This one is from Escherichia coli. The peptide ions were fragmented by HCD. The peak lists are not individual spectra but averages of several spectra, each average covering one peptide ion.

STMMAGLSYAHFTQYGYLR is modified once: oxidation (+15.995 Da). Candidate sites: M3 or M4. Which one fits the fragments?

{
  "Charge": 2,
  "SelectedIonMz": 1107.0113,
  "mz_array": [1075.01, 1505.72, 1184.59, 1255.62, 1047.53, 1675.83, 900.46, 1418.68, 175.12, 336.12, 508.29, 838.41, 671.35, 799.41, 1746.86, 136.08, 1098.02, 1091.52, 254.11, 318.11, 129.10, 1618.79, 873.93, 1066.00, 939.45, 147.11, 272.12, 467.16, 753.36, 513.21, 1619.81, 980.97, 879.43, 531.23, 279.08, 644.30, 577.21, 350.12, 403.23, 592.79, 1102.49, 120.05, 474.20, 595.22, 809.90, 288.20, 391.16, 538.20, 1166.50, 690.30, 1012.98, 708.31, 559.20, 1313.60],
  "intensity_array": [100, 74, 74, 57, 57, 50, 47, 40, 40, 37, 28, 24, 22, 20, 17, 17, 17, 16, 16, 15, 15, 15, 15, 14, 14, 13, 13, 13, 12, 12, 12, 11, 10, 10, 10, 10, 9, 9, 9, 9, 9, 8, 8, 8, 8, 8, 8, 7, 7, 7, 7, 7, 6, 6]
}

Agreement with b3 at 336.12 and y16++ at 939.45 is found for M3 but not for M4. M3 is the modified position, so the peptide reads STM(ox)MAGLSYAHFTQYGYLR.

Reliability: 99%
Assigned peaks: y1 (175.12), y2 (288.20), y4 (508.29), y5 (671.35), y6 (799.41), y7 (900.46), y8 (1047.53), y9 (1184.59), y9++ (592.79), y10 (1255.62), y11 (1418.68), y12 (1505.72), y12++ (753.36), y13 (1618.79), y13++ (809.90), y14 (1675.83), y14++ (838.41), y15 (1746.86), y15++ (873.93), y16++ (939.45), y17++ (1012.98), b3 (336.12), b4 (467.16), b5 (538.20), b6 (595.22), b7 (708.31), b11 (1166.50), y17-CH4SO++ (980.97), b3-CH4SO (272.12), b3-H2O (318.11), b5-CH4SO (474.20), b6-CH4SO (531.23), b6-H2O (577.21), b7-CH4SO (644.30), b7-H2O (690.30), b11-CH4SO (1102.49), precursor-CH4SO++ (1075.01), int(M(ox)M) (279.08), int(M(ox)MA) (350.12), imm. Y (136.08), y13 isotope (1619.81)